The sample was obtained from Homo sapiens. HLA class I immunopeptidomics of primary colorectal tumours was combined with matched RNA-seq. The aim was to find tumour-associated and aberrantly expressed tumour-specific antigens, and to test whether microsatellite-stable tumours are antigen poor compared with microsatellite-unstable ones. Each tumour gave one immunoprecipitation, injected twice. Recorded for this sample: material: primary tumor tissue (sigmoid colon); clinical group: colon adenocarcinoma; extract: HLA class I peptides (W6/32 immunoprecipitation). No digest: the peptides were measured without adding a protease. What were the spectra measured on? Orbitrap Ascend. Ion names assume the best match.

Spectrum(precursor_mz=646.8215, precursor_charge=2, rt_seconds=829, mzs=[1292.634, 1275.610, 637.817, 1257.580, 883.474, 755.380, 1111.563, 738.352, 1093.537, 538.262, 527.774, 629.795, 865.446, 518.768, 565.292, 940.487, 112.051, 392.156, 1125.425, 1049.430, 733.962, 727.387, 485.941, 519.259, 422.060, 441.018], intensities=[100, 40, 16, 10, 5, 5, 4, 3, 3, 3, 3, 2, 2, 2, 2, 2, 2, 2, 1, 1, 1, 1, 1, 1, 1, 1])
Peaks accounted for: 392.156 y4-H2O+, 518.768 b9-H2O++, 519.259 b9-NH3++, 527.774 b9++, 538.262 y5+, 637.817 precursor-H2O++, 727.387 a6+, 738.352 b6-NH3+, 755.380 b6+, 883.474 b7+, 1111.563 b10+, 1292.634 precursor+
Interpretation: QENRVQKGNGY (99%)
PTMs: none
Calculated mass: 1291.6269 Da
Precursor error: +1.2 ppm
Share of listed intensity explained: 67%
Bonds covered: 4 of 10
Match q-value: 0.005
Source protein: WD repeat-containing protein 48 (WDR48, Q8TAF3)
Location: 496-506
Organism: Homo sapiens
Measured neutral mass: 1291.628 Da
Order not fixed by the main ion series: Q1-Q6, G8-N9